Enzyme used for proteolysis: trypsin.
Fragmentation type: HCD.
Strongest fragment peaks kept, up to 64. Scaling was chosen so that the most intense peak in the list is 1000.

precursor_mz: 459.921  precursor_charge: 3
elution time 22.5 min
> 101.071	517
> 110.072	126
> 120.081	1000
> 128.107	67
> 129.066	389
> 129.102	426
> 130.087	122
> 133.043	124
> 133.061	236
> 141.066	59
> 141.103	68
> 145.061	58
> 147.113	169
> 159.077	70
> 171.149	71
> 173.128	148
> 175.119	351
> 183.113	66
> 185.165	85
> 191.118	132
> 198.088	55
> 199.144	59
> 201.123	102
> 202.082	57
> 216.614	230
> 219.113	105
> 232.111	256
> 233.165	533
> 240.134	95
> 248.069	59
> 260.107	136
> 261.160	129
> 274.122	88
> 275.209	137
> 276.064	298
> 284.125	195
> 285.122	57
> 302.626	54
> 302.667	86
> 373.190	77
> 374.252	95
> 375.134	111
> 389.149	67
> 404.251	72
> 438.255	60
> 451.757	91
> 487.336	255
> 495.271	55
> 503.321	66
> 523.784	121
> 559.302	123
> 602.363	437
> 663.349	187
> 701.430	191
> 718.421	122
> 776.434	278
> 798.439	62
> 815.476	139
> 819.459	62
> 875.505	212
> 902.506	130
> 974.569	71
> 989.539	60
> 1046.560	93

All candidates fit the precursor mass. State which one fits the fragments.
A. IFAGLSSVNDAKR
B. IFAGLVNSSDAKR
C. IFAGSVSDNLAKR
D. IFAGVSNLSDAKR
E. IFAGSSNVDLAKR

Option E. Looking at matched b and y ions, we get 8 for A, 9 for B, 11 for C, 8 for D and 14 for E.

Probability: 0.99
Peak annotations:
m/z 120.081: Imm-F
m/z 175.119: y1
m/z 233.165: a2
m/z 261.160: b2
m/z 374.252: y3
m/z 451.757: y8++
m/z 487.336: y4
m/z 495.271: y9++
m/z 523.784: y10++
m/z 559.302: y11++
m/z 602.363: y5
m/z 701.430: y6
m/z 815.476: y7
m/z 902.506: y8
m/z 989.539: y9
m/z 1046.560: y10
Likely interfering peptide: GADC(+57.02)VVLC(+57.02)VEKK/3 at m/z 459.90, with b2 129.066, y1 147.113, y2 275.209, y3 404.251, y4 503.321, y5 663.349, y6 776.434, y7 875.505, y8 974.569